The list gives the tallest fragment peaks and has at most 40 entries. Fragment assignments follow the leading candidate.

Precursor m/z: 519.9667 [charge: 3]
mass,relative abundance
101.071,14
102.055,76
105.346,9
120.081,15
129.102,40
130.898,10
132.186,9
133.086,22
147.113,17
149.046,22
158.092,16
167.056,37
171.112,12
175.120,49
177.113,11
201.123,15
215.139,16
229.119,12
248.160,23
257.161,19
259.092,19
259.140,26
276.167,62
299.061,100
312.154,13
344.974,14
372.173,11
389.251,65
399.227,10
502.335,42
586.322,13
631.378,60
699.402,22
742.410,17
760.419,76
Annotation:
y1 +R 175.120
y2 +T 276.167
y3 +I 389.251
y4 +L 502.335
y5 +E 631.378
y6 +E 760.419
b2 +(+57.02)-AK 257.161
b5 +LES 586.322
b6 +L 699.402
y1-NH3 158.092
y2-NH3 259.140
y6-H2O 742.410
b2-H2O++ 120.081
b3-NH3++ 177.113
a1 101.071
int(SL) 201.123
int(IT) 215.139
int(VE) 229.119
int(EE) 259.092
E immonium 102.055
Proposed peptides: {"(+57.02)-AKLESLVEELITR": "55%", "AK(+57.02)LESLVEELITR": "20%", "none of these": "25%"}
Too few site-determining ions to place the modification firmly.
Neutral mass: 1556.878 Da

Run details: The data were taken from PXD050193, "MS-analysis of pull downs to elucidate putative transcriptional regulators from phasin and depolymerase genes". Sample organism: Cupriavidus necator H16. Biotinylated promoter DNA on streptavidin magnetic beads pulled down proteins from French-press lysates. Eluates were separated by SDS-PAGE, then in-gel reduced, alkylated and trypsin-digested, and desalted on C18 StageTips. Analysis used a 50 cm C18 nanoLC column on a Q Exactive HF, DDA top10 HCD. Digestion: trypsin. Tandem mass spectra were obtained on Q Exactive HF. Multiply charged fragments may be listed at their singly charged m/z, since the data were charge-deconvoluted.